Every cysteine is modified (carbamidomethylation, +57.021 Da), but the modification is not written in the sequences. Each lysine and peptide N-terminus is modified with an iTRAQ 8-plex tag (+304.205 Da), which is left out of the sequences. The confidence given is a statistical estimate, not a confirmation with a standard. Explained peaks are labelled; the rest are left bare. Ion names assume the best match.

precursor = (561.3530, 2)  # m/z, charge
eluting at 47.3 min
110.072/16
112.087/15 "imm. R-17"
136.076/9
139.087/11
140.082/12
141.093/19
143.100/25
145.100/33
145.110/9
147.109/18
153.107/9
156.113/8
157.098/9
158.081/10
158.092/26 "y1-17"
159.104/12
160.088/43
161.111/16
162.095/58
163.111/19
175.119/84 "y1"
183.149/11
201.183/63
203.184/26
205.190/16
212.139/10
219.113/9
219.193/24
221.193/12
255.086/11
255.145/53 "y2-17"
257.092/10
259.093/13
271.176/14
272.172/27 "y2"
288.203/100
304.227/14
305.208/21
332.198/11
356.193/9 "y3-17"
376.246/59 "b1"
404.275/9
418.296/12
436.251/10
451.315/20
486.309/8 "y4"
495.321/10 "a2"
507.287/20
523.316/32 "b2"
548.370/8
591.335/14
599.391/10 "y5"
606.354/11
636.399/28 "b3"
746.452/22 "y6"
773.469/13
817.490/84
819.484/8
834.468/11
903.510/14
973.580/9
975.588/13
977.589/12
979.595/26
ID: AFLLTPR (98%)
Mods: only the fixed ones; Explained intensity: 28%; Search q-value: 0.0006; From protein: Apolipoprotein M (APOM, O95445); Species: Homo sapiens

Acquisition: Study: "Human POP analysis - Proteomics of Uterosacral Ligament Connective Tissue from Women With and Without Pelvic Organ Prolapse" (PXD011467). The sample was sourced from Homo sapiens. The sample: material: uterosacral ligament connective tissue. Peptides were generated by digestion with trypsin. Mass spectrometer: Q Exactive.